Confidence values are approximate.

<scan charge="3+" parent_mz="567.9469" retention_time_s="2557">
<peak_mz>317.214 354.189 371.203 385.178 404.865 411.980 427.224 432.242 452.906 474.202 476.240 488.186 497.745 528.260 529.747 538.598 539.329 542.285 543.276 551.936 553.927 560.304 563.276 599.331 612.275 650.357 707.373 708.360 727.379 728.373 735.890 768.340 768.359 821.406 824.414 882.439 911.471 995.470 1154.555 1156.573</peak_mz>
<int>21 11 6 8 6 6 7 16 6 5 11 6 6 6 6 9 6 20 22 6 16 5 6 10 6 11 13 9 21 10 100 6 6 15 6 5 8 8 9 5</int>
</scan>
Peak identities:
ion	m/z
y3 +D(+57.02)LK	432.242
y4 +Q	560.304
y5 +F	707.373
y5^2	354.189
y6 +N	821.406
y12^2	735.890
b7	768.340
b9 +LN	995.470
y4-18	542.285
y4-17	543.276
y12-17^2	727.379
internal-PRPEGL	650.357
Suggested sequence: AC(+57.02)PRPEGLNFQD(+57.02)LK - 0.20; else AC(+57.02)PRPEGLNFQDLK(+57.02) - 0.10; else anything else - 0.70
The doubt is over which residue is modified.
Measured neutral mass: 1700.819 Da

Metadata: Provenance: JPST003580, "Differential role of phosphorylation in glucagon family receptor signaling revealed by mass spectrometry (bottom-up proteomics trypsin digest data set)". The sample is from Homo sapiens. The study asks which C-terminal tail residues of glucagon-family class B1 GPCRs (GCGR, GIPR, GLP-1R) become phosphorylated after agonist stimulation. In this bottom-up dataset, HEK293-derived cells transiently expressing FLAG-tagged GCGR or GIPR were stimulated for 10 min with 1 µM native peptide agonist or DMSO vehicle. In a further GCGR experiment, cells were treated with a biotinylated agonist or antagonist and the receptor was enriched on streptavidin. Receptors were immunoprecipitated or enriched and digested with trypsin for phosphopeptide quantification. Sample details: strain: FreeStyle 293-F; material: cells; treatment: biotinylated GCGR agonist; dose: 1 µM; time: 10 min. Protease: trypsin.